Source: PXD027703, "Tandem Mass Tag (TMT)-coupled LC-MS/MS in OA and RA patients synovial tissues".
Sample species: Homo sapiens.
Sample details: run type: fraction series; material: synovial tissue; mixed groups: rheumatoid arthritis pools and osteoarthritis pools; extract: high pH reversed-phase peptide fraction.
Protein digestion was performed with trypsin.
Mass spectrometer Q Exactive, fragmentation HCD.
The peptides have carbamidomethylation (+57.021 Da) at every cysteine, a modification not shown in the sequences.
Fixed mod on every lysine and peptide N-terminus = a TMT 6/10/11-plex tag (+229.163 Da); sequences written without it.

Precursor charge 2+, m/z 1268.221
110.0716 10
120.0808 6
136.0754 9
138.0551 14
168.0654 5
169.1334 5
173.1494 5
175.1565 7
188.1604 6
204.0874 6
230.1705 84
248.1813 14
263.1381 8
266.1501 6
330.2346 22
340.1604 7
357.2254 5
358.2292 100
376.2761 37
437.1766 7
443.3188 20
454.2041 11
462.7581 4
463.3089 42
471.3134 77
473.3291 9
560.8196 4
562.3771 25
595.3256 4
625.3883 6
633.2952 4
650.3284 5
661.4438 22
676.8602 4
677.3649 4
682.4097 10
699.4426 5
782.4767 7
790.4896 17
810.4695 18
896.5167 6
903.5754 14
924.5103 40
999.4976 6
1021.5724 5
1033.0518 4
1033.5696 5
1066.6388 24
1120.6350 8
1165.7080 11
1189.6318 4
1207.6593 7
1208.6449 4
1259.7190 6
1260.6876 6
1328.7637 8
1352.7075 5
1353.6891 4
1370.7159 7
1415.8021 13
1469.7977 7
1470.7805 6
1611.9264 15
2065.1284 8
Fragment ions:
m/z 376.2761: y(1)
m/z 463.3089: y(2)
m/z 562.3771: y(3)
m/z 661.4438: y(4)
m/z 790.4896: y(5)
m/z 903.5754: y(6)
m/z 1066.6388: y(7)
m/z 1165.7080: y(8)
m/z 1328.7637: y(9)
m/z 1415.8021: y(10)
m/z 1611.9264: y(12)
m/z 2065.1284: y(17)
m/z 358.2292: b(1)
m/z 471.3134: b(2)
m/z 625.3883: b(4)
m/z 682.4097: b(5)
m/z 810.4695: b(6)
m/z 924.5103: b(7)
m/z 1021.5724: b(8)
m/z 1120.6350: b(9)
m/z 1207.6593: b(10)
m/z 1370.7159: b(11)
m/z 1469.7977: b(12)
m/z 1352.7075: b(11)-H2O
m/z 1353.6891: b(11)-NH3
m/z 330.2346: a(1)
m/z 443.3188: a(2)
m/z 782.4767: a(6)
m/z 896.5167: a(7)
m/z 263.1381: int. YV
m/z 340.1604: int. QNP
m/z 454.2041: int. PGGQN
m/z 136.0754: immonium Y
m/z 230.1705: intact tag
Best candidate: QLPGGQNPVSYVYLEVVSK (almost certain, 99%)
Mods: only the fixed ones
Elemental formula: C111[13C]8H189N25[15N]2O33
Monoisotopic mass: 2534.4150 Da
Explained intensity: 79%
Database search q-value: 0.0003
Protein match: Complement C5 (C5, P01031)
Location: 91-109
Organism: Homo sapiens
Measured neutral mass: 2534.427 Da